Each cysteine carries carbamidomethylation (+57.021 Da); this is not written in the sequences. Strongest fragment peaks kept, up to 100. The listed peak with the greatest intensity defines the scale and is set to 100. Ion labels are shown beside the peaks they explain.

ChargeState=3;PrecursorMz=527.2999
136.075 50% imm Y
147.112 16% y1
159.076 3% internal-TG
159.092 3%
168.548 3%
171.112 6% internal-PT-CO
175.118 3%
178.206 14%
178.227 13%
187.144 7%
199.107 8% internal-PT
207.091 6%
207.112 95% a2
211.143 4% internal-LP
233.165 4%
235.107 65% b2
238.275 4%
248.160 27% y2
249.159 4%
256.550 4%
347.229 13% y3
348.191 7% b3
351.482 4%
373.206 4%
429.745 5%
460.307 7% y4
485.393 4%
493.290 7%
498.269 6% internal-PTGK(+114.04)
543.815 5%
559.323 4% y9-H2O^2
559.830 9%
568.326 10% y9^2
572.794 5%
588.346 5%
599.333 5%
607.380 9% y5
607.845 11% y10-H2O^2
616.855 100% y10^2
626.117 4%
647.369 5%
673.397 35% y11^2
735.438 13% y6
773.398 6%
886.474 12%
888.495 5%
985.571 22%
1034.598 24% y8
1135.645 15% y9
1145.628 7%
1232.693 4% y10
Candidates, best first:
#1 AYLPTGK(+114.04)QFLVTK (0.99)
Modifications: a diglycine remnant of ubiquitin on K7
Precursor error: +0.6 ppm
Matched intensity: 75%
From protein: Ubiquitin-like-conjugating enzyme ATG3 (ATG3, Q9NT62)
Taxon: Homo sapiens
Order not shown by the fragments: A1-Y2, G6-K7

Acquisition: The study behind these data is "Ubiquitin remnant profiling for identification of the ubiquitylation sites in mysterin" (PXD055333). The specimen is from Homo sapiens. The sample: strain: HEK293T; material: cells; genotype: mysterin RING finger mutant (H4014N) overexpression; extract: K-ε-GG ubiquitin remnant peptide enrichment. The protease used was trypsin. Mass spectrometer Orbitrap Fusion Lumos, fragmentation HCD.